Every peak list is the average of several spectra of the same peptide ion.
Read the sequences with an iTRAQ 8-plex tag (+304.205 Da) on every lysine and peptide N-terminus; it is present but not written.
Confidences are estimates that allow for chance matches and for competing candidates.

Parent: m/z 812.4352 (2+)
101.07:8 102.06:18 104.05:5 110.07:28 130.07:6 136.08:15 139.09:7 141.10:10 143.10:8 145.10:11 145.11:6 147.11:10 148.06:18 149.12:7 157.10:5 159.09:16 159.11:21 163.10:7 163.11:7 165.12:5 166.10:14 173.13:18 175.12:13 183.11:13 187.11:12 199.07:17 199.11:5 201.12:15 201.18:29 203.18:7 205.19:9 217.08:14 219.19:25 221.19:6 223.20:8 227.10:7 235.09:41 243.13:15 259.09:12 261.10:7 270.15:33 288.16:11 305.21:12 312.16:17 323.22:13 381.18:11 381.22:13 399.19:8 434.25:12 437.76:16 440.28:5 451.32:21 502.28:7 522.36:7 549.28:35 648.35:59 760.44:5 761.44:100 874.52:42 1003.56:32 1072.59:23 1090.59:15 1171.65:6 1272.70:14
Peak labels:
148.06 → y1 +E
235.09 → y2 +S
434.25 → b1 +E
549.28 → b2 +D
648.35 → b3 +V
761.44 → b4 +I
874.52 → b5 +I
1003.56 → b6 +E
1090.59 → b7 +S
217.08 → y2-H2O
1072.59 → b7-H2O
1171.65 → b8-H2O
1272.70 → b9-H2O
159.11 → int SV-CO
173.13 → int VT-CO
183.11 → int VT-H2O
187.11 → int SV
201.12 → int VT
243.13 → int IE
270.15 → int SVT-H2O
288.16 → int SVT
102.06 → Imm-E
305.21 → whole tag
Sequence: EDVIIESVTVSE, 99%
Molecular formula: C63[13C]7H118N15[15N]O27; Matched intensity: 57%; Source protein: Peptidyl-prolyl cis-trans isomerase B (ppiB, P23869); Position in protein: 153-164; Protein's organism: Escherichia coli; Residues the ladder does not order: V8-V10

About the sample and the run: In terms of species, the sample is from Escherichia coli. Acquired with HCD fragmentation.